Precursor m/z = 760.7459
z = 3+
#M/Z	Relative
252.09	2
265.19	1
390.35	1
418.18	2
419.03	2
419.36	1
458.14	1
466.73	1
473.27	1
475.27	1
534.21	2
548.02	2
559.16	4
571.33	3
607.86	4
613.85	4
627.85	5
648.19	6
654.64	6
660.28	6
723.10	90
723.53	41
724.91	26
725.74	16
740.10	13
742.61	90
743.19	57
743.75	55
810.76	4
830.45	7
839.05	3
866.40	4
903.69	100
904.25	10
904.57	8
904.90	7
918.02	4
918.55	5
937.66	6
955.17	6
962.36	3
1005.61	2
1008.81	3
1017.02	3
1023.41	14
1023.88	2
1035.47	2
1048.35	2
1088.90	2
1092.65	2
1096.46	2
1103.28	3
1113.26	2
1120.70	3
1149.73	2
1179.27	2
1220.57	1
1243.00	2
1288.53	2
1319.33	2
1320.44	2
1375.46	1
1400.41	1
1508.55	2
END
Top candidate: FSEIQINSFISQLITSPVTR, probability 90%
Modified residues: none | Calculated monoisotopic mass: 2279.2161 Da | Matched intensity: 8% | Bond coverage: 5 of 19 | Protein match: Signal recognition particle receptor subunit alpha homolog (SRP101, P32916) | Position in protein: 25-44 | Stretches of unproven order: F1-S2, E3-N7, S8-F9, I10-I14, S16-R20
Fragment annotation: 559.16 is y5, 660.28 is y6, 607.86 is y11++, 724.91 is y13++, 1023.41 is y18++

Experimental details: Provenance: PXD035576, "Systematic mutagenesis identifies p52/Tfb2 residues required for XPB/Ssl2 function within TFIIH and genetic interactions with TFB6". Species: Saccharomyces cerevisiae. Digestion: trypsin. Recorded on Orbitrap Eclipse. Fragment masses are of low resolution, good to about 0.5 m/z.